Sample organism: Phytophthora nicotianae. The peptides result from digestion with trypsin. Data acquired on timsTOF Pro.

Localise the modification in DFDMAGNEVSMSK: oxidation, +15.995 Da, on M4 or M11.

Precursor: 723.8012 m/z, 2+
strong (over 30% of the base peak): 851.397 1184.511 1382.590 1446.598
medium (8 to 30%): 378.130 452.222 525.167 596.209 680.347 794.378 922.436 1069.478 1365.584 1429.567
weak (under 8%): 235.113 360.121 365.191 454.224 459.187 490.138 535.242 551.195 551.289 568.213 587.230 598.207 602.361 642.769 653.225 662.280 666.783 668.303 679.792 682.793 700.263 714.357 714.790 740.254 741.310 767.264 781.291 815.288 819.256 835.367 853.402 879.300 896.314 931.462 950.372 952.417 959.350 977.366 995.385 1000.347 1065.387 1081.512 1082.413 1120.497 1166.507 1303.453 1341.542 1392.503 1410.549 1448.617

M4 is the modified position, so the peptide reads DFDM(ox)AGNEVSMSK. The site that agrees with y(4) at 452.222, y(8) at 851.397 and y(9) at 922.436 is M4 and not M11.

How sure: almost certain
What each peak is: 235.113 a(2) | 360.121 b(3)-H2O | 365.191 y(3) | 378.130 b(3) | 452.222 y(4) | 525.167 b(4) | 535.242 y(10) 2+ | 551.289 y(5) | 568.213 a(5) | 596.209 b(5) | 653.225 b(6) | 714.790 precursor-H2O 2+ | 767.264 b(7) | 794.378 y(7) | 851.397 y(8) | 879.300 b(8)-NH3 | 896.314 b(8) | 922.436 y(9) | 977.366 b(9)-H2O | 995.385 b(9) | 1065.387 b(10)-NH3 | 1069.478 y(10) | 1082.413 b(10) | 1120.497 y(11)-CH4SO | 1166.507 y(11)-H2O | 1184.511 y(11) | 1446.598 precursor